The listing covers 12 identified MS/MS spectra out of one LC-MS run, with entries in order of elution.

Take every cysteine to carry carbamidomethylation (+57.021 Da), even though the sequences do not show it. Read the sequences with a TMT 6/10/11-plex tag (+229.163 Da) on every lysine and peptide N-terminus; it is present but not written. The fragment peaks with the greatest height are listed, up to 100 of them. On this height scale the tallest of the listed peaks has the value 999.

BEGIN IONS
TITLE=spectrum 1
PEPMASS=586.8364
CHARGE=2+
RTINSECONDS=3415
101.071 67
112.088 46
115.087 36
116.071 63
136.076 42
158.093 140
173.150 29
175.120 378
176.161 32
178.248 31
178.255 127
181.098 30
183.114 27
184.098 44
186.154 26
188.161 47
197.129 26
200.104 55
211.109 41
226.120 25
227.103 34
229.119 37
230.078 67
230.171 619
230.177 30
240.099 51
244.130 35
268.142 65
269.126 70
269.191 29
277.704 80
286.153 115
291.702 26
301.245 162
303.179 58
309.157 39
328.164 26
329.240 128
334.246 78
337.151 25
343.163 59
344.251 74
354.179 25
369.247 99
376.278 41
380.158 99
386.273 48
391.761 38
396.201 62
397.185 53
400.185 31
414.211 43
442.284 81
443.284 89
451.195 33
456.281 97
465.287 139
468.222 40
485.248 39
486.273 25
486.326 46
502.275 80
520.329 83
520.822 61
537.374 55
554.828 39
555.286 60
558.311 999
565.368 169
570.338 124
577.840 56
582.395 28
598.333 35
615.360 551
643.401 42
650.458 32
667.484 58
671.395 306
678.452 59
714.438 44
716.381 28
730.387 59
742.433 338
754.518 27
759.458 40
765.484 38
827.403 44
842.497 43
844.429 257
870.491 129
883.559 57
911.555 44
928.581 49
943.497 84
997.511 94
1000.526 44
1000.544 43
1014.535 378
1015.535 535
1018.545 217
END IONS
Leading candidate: VNDIAQQR (99%)
Mods: only the fixed ones
Chemical formula: C46[13C]4H86N15[15N]O16
Precursor error: +6.0 ppm
Residues the ladder does not order: none
Annotated peaks: 101.07 is Imm-Q | 112.09 is Imm-R-NH3 | 158.09 is y1-NH3+ | 175.12 is y1+ | 200.10 is int. AQ | 229.12 is int. DI | 230.08 is int. ND | 230.17 is intact tag | 286.15 is y2-NH3+ | 301.25 is a1+ | 303.18 is y2+ | 328.16 is int. AQQ | 329.24 is b1+ | 343.16 is int. NDI | 414.21 is y3-NH3+ | 443.28 is b2+ | 485.25 is y4-NH3+ | 502.28 is y4+ | 558.31 is b3+ | 598.33 is y5-NH3+ | 615.36 is y5+ | 643.40 is a4+ | 671.40 is b4+ | 714.44 is a5+ | 730.39 is y6+ | 742.43 is b5+ | 827.40 is y7-NH3+ | 842.50 is a6+ | 844.43 is y7+ | 870.49 is b6+

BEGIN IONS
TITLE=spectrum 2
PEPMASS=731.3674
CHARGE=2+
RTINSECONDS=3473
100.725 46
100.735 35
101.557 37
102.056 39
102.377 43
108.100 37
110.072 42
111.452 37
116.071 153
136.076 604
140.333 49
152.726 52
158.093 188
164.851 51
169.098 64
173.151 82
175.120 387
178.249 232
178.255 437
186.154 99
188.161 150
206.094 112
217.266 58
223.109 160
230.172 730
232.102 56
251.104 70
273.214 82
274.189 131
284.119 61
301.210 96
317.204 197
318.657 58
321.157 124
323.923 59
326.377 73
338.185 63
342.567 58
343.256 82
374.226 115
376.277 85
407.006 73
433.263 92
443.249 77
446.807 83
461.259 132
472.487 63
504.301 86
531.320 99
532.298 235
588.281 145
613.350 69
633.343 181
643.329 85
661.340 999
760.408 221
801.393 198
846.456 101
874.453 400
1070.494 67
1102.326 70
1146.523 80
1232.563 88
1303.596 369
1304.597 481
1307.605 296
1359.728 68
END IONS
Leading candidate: SGSAEVNYSYR (99%)
Mods: only the fixed ones
Chemical formula: C60[13C]4H97N16[15N]O22
Precursor error: +7.1 ppm
Residues the ladder does not order: Y8-S9
Annotated peaks: 102.06 is Imm-E | 136.08 is Imm-Y | 158.09 is y1-NH3+ | 175.12 is y1+ | 223.11 is int. YS-CO | 230.17 is intact tag | 251.10 is int. YS | 317.20 is b1+ | 321.16 is y2-NH3+ | 338.19 is y2+ | 374.23 is b2+ | 433.26 is a3+ | 443.25 is b3-H2O+ | 461.26 is b3+ | 504.30 is a4+ | 532.30 is b4+ | 588.28 is y4+ | 633.34 is a5+ | 643.33 is b5-H2O+ | 661.34 is b5+ | 760.41 is b6+ | 801.39 is y6+ | 846.46 is a7+ | 874.45 is b7+ | 1070.49 is y9-H2O+

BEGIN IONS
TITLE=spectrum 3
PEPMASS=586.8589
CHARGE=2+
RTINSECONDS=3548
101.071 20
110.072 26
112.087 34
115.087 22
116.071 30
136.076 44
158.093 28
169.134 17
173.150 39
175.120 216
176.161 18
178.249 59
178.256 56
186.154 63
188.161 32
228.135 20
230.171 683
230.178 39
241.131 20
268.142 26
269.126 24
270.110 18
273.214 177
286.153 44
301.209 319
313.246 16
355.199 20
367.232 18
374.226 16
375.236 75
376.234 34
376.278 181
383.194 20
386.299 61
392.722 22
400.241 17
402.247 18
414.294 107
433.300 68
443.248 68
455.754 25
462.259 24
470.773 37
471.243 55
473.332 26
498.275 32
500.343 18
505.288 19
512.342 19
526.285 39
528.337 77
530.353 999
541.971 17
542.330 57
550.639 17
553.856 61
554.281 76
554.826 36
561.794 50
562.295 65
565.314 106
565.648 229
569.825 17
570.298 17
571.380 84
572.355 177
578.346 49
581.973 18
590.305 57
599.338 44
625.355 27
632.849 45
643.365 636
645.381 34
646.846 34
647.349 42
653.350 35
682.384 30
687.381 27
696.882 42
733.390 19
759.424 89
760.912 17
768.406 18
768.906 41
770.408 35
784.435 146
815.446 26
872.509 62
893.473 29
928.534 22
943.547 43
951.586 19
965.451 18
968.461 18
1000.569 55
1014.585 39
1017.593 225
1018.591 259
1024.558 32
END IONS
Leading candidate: AINDPGK (99%)
Mods: only the fixed ones
Chemical formula: C46[13C]8H91N11[15N]2O15
Precursor error: +5.6 ppm
Residues the ladder does not order: none
Annotated peaks: 230.17 is intact tag | 270.11 is int. DPG | 273.21 is a1+ | 301.21 is b1+ | 376.28 is y1+ | 386.30 is a2+ | 414.29 is b2+ | 433.30 is y2+ | 500.34 is a3+ | 512.34 is y3-H2O+ | 528.34 is b3+ | 530.35 is y3+ | 578.35 is p-NH3++ | 625.36 is b4-H2O+ | 643.37 is b4+ | 645.38 is y4+ | 759.42 is y5+ | 872.51 is y6+

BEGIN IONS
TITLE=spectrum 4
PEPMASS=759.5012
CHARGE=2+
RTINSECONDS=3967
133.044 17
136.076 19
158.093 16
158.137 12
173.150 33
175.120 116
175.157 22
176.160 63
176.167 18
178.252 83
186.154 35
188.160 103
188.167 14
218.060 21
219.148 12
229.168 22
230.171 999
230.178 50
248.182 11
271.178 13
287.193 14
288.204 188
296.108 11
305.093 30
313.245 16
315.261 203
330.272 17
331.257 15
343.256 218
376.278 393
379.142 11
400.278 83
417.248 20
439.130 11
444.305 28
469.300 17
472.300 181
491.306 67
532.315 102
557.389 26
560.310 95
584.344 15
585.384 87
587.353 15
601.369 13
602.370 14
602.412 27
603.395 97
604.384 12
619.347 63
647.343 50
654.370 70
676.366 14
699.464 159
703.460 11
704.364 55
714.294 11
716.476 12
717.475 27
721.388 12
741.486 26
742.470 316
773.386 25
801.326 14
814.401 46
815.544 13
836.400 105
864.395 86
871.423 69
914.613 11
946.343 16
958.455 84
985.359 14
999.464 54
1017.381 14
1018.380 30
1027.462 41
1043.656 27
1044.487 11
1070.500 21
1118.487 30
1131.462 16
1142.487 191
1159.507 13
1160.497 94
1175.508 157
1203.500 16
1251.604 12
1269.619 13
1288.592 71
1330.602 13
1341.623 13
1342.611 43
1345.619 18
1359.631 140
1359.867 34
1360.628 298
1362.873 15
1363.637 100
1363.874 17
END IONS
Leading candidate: EKVVEVK (90%)
Mods: only the fixed ones
Chemical formula: C61[13C]12H127N12[15N]3O18
Precursor error: +5.4 ppm
Residues the ladder does not order: E1-K2
Annotated peaks: 230.17 is intact tag | 376.28 is y1+ | 604.38 is y3+ | 703.46 is y4+ | 716.48 is b2+ | 815.54 is b3+ | 914.61 is b4+ | 1043.66 is b5+

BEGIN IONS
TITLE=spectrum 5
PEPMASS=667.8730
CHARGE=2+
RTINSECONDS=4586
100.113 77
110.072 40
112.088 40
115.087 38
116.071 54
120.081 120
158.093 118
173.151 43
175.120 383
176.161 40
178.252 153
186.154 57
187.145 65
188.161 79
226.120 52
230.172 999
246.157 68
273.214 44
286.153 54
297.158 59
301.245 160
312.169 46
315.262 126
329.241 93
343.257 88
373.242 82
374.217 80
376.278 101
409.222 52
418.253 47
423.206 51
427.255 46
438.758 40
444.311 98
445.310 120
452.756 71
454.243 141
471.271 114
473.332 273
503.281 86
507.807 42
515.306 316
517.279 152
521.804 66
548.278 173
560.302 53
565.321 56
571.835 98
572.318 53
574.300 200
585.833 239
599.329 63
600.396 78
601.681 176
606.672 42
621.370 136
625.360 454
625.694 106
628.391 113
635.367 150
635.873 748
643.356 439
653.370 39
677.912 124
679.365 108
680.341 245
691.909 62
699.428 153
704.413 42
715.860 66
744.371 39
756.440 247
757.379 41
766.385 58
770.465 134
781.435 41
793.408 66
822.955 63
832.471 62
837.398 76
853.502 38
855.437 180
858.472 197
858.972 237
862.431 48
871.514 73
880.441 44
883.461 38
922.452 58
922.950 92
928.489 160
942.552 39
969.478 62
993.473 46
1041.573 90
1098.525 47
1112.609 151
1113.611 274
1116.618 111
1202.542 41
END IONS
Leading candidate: IGDIAATAM(ox)AR (90%)
Mods: oxidation on M9
Chemical formula: C53[13C]4H100N15[15N]O18S
Precursor error: +6.6 ppm
Residues the ladder does not order: G2-D3
Annotated peaks: 112.09 is Imm-R-NH3 | 158.09 is y1-NH3+ | 175.12 is y1+ | 230.17 is intact tag | 246.16 is y2+ | 315.26 is a1+ | 343.26 is b1+ | 515.31 is b3+ | 572.32 is y6-CH4SO+ | 600.40 is a4+ | 628.39 is b4+ | 635.87 is p-CH4SO++ | 643.36 is y7-CH4SO+ | 699.43 is b5+ | 756.44 is y8-CH4SO+ | 770.47 is b6+ | 853.50 is b7-H2O+ | 871.51 is b7+ | 928.49 is y10-CH4SO+ | 942.55 is b8+

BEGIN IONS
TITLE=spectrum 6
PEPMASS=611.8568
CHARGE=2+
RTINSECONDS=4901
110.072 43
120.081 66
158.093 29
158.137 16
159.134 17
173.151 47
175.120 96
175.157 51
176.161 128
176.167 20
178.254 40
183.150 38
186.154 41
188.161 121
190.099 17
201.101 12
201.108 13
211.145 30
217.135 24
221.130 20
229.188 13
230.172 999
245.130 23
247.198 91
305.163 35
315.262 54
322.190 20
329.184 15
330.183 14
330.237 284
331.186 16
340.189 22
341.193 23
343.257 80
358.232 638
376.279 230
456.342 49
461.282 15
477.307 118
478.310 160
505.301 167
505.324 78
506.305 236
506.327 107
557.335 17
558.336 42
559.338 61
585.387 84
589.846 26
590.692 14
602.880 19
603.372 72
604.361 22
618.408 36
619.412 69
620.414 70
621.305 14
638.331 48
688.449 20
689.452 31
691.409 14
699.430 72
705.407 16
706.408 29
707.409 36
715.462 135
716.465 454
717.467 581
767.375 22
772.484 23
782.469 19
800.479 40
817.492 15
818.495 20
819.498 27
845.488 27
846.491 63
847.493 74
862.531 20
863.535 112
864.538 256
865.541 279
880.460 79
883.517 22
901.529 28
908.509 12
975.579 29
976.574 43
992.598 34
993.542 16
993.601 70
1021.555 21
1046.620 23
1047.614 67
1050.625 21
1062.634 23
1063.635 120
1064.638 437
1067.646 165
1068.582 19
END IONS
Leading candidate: ILENTTFR (90%)
Mods: only the fixed ones
Chemical formula: C52[13C]4H92N13[15N]O16
Precursor error: +5.7 ppm
Residues the ladder does not order: none
Annotated peaks: 120.08 is Imm-F | 158.09 is y1-NH3+ | 175.12 is y1+ | 230.17 is intact tag | 305.16 is y2-NH3+ | 315.26 is a1+ | 322.19 is y2+ | 343.26 is b1+ | 456.34 is b2+ | 585.39 is b3+ | 621.31 is y5-NH3+ | 638.33 is y5+ | 699.43 is b4+ | 767.38 is y6+ | 772.48 is a5+ | 782.47 is b5-H2O+ | 800.48 is b5+ | 880.46 is y7+ | 883.52 is b6-H2O+ | 901.53 is b6+

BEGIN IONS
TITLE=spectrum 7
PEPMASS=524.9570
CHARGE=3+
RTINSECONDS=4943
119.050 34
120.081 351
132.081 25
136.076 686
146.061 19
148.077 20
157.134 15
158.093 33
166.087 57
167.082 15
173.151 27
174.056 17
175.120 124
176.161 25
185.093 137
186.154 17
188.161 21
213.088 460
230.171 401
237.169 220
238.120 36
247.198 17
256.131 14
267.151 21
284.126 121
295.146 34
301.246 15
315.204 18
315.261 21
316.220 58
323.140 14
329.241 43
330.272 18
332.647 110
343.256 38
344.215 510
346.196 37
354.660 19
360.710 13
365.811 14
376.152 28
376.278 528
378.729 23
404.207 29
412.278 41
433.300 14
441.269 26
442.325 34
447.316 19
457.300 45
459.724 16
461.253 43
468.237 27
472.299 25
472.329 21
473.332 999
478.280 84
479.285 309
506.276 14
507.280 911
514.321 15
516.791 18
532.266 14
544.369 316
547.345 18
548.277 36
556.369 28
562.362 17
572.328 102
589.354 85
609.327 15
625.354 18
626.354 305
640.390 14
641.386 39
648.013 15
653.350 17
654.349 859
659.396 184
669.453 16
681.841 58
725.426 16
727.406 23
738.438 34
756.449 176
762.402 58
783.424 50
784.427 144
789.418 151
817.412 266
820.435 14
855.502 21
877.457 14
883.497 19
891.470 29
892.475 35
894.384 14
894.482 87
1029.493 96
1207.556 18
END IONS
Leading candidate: NYFYPDAPK (99%)
Mods: only the fixed ones
Chemical formula: C70[13C]8H111N13[15N]2O19
Precursor error: +6.5 ppm
Residues the ladder does not order: none
Annotated peaks: 120.08 is Imm-F | 136.08 is Imm-Y | 185.09 is int. PD-CO | 213.09 is int. PD | 230.17 is intact tag | 237.17 is y2++ | 284.13 is int. PDA | 316.22 is a1+ | 344.22 is b1+ | 376.15 is int. YPD | 376.28 is y1+ | 378.73 is y5++ | 473.33 is y2+ | 479.29 is a2+ | 507.28 is b2+ | 544.37 is y3+ | 626.35 is a3+ | 641.39 is y4-H2O+ | 654.35 is b3+ | 659.40 is y4+ | 738.44 is y5-H2O+ | 756.45 is y5+ | 789.42 is a4+ | 817.41 is b4+ | 1029.49 is b6+

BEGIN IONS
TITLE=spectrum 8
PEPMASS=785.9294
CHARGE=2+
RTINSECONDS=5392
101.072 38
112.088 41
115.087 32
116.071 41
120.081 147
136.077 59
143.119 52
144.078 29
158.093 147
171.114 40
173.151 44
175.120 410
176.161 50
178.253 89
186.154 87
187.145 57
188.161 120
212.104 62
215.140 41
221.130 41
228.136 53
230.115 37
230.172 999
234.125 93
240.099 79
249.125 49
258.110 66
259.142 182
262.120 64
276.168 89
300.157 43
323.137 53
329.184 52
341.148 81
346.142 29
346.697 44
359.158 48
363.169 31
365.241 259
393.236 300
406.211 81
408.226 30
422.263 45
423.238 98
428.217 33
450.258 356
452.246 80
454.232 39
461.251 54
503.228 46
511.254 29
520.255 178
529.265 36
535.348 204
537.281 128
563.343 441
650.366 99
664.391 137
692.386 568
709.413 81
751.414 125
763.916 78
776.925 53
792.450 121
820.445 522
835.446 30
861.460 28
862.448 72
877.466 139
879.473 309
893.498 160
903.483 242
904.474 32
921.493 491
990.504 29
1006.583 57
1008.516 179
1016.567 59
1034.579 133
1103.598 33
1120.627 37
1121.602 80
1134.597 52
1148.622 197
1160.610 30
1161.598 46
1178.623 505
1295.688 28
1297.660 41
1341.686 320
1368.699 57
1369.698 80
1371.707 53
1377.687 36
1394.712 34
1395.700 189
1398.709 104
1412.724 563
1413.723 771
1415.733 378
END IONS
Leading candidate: YGLEQTINFTR (99%)
Mods: only the fixed ones
Chemical formula: C68[13C]4H112N17[15N]O21
Precursor error: +5.6 ppm
Residues the ladder does not order: none
Annotated peaks: 101.07 is Imm-Q | 112.09 is Imm-R-NH3 | 120.08 is Imm-F | 136.08 is Imm-Y | 143.12 is int. GL-CO | 158.09 is y1-NH3+ | 171.11 is int. GL | 175.12 is y1+ | 187.15 is int. TI-CO | 212.10 is int. QT-H2O | 215.14 is int. TI | 221.13 is int. FT-CO | 228.14 is int. IN | 230.12 is int. QT | 230.17 is intact tag | 234.13 is int. NF-CO | 240.10 is int. EQ-H2O | 249.13 is int. FT | 258.11 is int. EQ | 259.14 is y2-NH3+ | 262.12 is int. NF | 276.17 is y2+ | 300.16 is int. GLE | 329.18 is int. TIN | 341.15 is int. EQT-H2O | 359.16 is int. EQT | 363.17 is int. NFT | 365.24 is a1+ | 393.24 is b1+ | 406.21 is y3-NH3+ | 422.26 is a2+ | 423.24 is y3+ | 428.22 is int. GLEQ | 450.26 is b2+ | 520.26 is y4-NH3+ | 535.35 is a3+ | 537.28 is y4+ | 563.34 is b3+ | 650.37 is y5+ | 664.39 is a4+ | 692.39 is b4+ | 751.41 is y6+ | 776.93 is p-H2O++ | 792.45 is a5+ | 820.45 is b5+ | 861.46 is y7-H2O+ | 862.45 is y7-NH3+ | 879.47 is y7+ | 893.50 is a6+ | 903.48 is b6-H2O+ | 904.47 is b6-NH3+ | 921.49 is b6+ | 990.50 is y8-H2O+ | 1006.58 is a7+ | 1008.52 is y8+ | 1016.57 is b7-H2O+ | 1034.58 is b7+ | 1103.60 is y9-H2O+ | 1120.63 is a8+ | 1121.60 is y9+ | 1148.62 is b8+ | 1160.61 is y10-H2O+ | 1161.60 is y10-NH3+ | 1178.62 is y10+ | 1295.69 is b9+

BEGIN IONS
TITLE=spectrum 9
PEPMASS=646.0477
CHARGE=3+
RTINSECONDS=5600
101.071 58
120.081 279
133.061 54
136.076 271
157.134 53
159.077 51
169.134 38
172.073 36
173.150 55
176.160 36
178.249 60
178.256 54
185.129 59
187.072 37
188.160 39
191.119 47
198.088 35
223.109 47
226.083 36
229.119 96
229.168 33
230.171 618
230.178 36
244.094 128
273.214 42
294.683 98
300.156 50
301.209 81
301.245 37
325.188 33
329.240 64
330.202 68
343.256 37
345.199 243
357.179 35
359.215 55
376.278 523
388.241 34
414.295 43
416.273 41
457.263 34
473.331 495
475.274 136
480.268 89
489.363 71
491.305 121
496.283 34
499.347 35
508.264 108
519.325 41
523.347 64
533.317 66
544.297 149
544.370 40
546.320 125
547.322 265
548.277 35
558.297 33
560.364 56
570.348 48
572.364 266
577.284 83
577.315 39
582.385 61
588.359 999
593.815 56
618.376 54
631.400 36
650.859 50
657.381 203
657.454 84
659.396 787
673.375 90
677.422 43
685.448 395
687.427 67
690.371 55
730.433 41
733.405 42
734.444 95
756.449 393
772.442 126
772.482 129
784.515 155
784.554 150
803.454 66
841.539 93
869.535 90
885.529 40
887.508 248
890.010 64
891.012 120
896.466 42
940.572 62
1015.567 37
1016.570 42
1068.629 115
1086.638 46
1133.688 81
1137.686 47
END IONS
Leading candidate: VSVGIVGTGSYVPDK (99%)
Mods: only the fixed ones
Chemical formula: C82[13C]8H148N18[15N]2O26
Precursor error: +6.7 ppm
Residues the ladder does not order: V3-G4, T8-S10
Annotated peaks: 136.08 is Imm-Y | 230.17 is intact tag | 294.68 is y3++ | 301.25 is a1+ | 329.24 is b1+ | 376.28 is y1+ | 416.27 is b2+ | 491.31 is y2+ | 544.37 is a4+ | 570.35 is y3-H2O+ | 572.36 is b4+ | 588.36 is y3+ | 657.45 is a5+ | 685.45 is b5+ | 687.43 is y4+ | 784.52 is b6+ | 841.54 is b7+ | 1068.63 is b10-H2O+ | 1086.64 is b10+

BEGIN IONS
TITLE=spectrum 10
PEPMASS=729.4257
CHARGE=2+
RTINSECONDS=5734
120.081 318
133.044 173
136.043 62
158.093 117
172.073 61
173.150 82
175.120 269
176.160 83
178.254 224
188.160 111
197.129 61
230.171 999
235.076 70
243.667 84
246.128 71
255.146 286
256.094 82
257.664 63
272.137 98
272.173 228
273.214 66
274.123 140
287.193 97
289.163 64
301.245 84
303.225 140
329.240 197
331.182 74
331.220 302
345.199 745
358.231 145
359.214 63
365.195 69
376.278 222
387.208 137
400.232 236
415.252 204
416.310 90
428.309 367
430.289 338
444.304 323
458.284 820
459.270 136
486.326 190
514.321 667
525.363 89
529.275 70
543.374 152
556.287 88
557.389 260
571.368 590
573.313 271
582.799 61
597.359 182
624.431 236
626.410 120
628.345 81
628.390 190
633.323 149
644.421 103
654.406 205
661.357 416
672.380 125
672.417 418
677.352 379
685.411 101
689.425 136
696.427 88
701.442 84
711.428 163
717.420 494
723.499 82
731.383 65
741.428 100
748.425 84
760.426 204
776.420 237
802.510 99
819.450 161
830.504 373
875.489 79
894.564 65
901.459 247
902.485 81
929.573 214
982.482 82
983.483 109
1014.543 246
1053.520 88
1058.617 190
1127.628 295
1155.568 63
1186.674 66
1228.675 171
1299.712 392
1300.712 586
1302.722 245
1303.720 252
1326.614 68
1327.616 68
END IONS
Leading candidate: TLLCIVEQPR (99%)
Mods: only the fixed ones
Chemical formula: C61[13C]4H113N16[15N]O18S
Precursor error: +6.4 ppm
Residues the ladder does not order: none
Annotated peaks: 133.04 is Imm-C(cam) | 158.09 is y1-NH3+ | 175.12 is y1+ | 230.17 is intact tag | 255.15 is y2-NH3+ | 272.17 is y2+ | 303.23 is a1+ | 331.22 is b1+ | 387.21 is int. LLC | 400.23 is y3+ | 416.31 is a2+ | 444.30 is b2+ | 529.28 is y4+ | 557.39 is b3+ | 628.35 is y5+ | 689.43 is a4+ | 717.42 is b4+ | 741.43 is y6+ | 802.51 is a5+ | 830.50 is b5+ | 901.46 is y7+ | 929.57 is b6+ | 1014.54 is y8+ | 1058.62 is b7+ | 1127.63 is y9+ | 1186.67 is b8+

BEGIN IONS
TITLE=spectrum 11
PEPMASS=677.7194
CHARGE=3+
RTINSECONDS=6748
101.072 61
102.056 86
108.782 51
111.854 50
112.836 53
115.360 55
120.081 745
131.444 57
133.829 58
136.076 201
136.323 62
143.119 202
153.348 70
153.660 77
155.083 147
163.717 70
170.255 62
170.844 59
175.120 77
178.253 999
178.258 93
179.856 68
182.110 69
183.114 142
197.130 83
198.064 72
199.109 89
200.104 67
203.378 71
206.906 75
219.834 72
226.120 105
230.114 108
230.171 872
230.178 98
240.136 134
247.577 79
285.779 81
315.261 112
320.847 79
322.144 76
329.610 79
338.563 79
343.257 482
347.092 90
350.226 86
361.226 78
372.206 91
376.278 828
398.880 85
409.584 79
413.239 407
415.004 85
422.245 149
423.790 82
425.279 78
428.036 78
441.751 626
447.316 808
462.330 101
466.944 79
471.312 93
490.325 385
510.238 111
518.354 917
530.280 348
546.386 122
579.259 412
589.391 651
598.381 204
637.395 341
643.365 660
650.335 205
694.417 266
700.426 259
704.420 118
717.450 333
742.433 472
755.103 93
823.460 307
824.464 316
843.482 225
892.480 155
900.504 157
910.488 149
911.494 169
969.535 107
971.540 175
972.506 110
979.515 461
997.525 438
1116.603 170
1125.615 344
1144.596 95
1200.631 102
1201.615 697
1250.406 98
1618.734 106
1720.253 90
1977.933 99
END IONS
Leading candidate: IFFGESSFGIQAAAK (99%)
Mods: only the fixed ones
Chemical formula: C90[13C]8H149N19[15N]2O25
Precursor error: +6.0 ppm
Residues the ladder does not order: none
Annotated peaks: 101.07 is Imm-Q | 102.06 is Imm-E | 120.08 is Imm-F | 200.10 is int. QA | 230.17 is intact tag | 315.26 is a1+ | 322.14 is int. SSF | 343.26 is b1+ | 376.28 is y1+ | 447.32 is y2+ | 462.33 is a2+ | 490.33 is b2+ | 518.35 is y3+ | 589.39 is y4+ | 637.40 is b3+ | 694.42 is b4+ | 700.43 is y5-NH3+ | 717.45 is y5+ | 823.46 is b5+ | 824.46 is b5+ iso1 | 892.48 is b6-H2O+ | 910.49 is b6+ | 911.49 is b6+ iso1 | 969.54 is a7+ | 979.52 is b7-H2O+ | 997.53 is b7+ | 1116.60 is a8+ | 1144.60 is b8+ | 1201.62 is b9+

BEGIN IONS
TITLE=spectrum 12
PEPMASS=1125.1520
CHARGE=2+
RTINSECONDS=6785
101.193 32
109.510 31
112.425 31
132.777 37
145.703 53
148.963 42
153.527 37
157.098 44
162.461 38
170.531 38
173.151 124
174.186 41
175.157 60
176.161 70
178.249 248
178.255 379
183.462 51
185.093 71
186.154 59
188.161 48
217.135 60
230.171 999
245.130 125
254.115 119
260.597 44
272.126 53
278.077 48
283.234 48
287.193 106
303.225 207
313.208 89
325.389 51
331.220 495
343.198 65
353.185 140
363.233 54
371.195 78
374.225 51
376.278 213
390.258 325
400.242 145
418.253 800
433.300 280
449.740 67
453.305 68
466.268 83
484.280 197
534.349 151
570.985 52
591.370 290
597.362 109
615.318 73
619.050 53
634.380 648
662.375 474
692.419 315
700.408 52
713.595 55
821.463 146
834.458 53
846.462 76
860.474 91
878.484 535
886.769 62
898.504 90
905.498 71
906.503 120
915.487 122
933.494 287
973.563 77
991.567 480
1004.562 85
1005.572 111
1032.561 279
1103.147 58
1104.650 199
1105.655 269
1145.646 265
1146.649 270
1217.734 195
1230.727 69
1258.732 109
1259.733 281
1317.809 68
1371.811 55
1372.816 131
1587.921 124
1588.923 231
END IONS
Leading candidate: TSPFPSSVLLLGETGTGK (99%)
Mods: only the fixed ones
Chemical formula: C96[13C]8H171N21[15N]2O31
Precursor error: +7.7 ppm
Residues the ladder does not order: P3-F4, P5-S6
Annotated peaks: 157.10 is int. SP-CO | 185.09 is int. SP | 217.14 is int. PF-CO | 230.17 is intact tag | 245.13 is int. PF | 254.12 is int. PSS-H2O | 272.13 is int. PSS | 303.23 is a1+ | 331.22 is b1+ | 371.20 is int. PSSV | 376.28 is y1+ | 390.26 is a2+ | 400.24 is b2-H2O+ | 418.25 is b2+ | 433.30 is y2+ | 484.28 is int. PSSVL | 534.35 is y3+ | 591.37 is y4+ | 597.36 is int. PSSVLL | 615.32 is int. PFPSSV | 634.38 is a4+ | 662.38 is b4+ | 692.42 is y5+ | 821.46 is y6+ | 846.46 is b6+ | 860.47 is y7-H2O+ | 878.48 is y7+ | 905.50 is a7+ | 915.49 is b7-H2O+ | 933.49 is b7+ | 973.56 is y8-H2O+ | 991.57 is y8+ | 1004.56 is a8+ | 1032.56 is b8+ | 1104.65 is y9+ | 1105.66 is y9+ iso1 | 1145.65 is b9+ | 1146.65 is b9+ iso1 | 1217.73 is y10+ | 1258.73 is b10+ | 1371.81 is b11+ | 1587.92 is y14+ | 1588.92 is y14+ iso1

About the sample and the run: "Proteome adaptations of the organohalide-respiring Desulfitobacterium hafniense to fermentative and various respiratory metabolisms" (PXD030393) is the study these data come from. Taxon: Desulfitobacterium hafniense DCB-2. Conditions of this sample: strain: DCB-2; material: cells; extract: OFF-Gel peptide fraction; fraction: 07. Cleavage enzyme: trypsin. The peptide ions were fragmented by HCD; the mass spectrometer was Orbitrap Fusion Lumos.